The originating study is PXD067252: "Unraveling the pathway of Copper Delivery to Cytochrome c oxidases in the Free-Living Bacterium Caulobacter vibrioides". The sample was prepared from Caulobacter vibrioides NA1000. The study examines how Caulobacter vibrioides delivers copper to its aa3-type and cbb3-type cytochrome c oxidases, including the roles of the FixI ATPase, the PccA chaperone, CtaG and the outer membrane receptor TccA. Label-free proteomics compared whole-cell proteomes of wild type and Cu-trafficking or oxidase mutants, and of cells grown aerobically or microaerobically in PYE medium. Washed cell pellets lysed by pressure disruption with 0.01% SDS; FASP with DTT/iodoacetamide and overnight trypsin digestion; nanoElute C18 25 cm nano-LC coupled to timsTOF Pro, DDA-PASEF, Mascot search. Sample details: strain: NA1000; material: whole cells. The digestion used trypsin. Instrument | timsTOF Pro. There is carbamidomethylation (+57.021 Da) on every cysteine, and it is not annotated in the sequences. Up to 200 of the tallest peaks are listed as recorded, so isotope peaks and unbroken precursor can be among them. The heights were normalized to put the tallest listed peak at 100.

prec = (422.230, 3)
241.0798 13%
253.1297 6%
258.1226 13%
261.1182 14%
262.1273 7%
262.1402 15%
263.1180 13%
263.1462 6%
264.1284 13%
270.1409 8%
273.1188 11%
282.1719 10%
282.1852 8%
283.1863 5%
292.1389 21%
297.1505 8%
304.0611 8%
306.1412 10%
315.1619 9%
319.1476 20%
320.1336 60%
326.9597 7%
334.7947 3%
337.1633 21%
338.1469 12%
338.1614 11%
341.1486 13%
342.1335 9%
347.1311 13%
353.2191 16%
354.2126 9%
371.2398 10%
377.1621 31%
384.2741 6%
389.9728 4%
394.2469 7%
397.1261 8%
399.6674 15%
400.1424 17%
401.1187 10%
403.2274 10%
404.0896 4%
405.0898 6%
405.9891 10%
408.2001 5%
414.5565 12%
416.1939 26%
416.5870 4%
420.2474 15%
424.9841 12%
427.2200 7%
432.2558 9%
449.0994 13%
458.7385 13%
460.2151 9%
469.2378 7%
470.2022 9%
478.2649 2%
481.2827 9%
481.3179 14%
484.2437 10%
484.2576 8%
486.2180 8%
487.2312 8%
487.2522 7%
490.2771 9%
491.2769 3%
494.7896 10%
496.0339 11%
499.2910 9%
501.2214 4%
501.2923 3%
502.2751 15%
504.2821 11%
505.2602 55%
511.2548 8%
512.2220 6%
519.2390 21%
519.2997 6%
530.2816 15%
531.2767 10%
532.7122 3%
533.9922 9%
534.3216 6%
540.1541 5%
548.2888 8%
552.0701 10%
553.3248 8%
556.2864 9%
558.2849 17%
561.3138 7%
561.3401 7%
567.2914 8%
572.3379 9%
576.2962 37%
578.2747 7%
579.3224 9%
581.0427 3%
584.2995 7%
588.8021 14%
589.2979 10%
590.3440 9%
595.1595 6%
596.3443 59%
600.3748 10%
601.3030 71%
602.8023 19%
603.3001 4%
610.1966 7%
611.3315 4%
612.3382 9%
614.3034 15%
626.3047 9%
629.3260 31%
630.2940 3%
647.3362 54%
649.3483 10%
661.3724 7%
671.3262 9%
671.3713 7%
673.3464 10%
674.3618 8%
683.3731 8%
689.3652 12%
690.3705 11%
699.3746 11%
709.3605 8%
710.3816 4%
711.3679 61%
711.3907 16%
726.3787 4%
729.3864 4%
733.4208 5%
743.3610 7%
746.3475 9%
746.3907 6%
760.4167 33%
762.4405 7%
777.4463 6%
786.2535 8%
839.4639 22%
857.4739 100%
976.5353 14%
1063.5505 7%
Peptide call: AQAHPLAAKDDK
P(correct): 90%
Alternatives: none
Bond coverage: 7 of 11
Species: Caulobacter vibrioides
Measured neutral mass: 1263.668 Da
Peak identities:
mz,ion
262.1402,y2
377.1621,y3
576.2962,y5
647.3362,y6
857.4739,y8
408.2001,b4
505.2602,b5
253.1297,b5²⁺
689.3652,b7
760.4167,b8
502.2751,b10²⁺
487.2522,y4-H2O
558.2849,y5-H2O
629.3260,y6-H2O
315.1619,y6-H2O²⁺
839.4639,y8-H2O
976.5353,y9-H2O
588.8021,y11-NH3²⁺
601.3030,b6-NH3
671.3713,b7-H2O
337.1633,internal QAH
353.2191,internal PLAA
596.3443,internal PLAAKD
263.1462,y2 13C
690.3705,b7 13C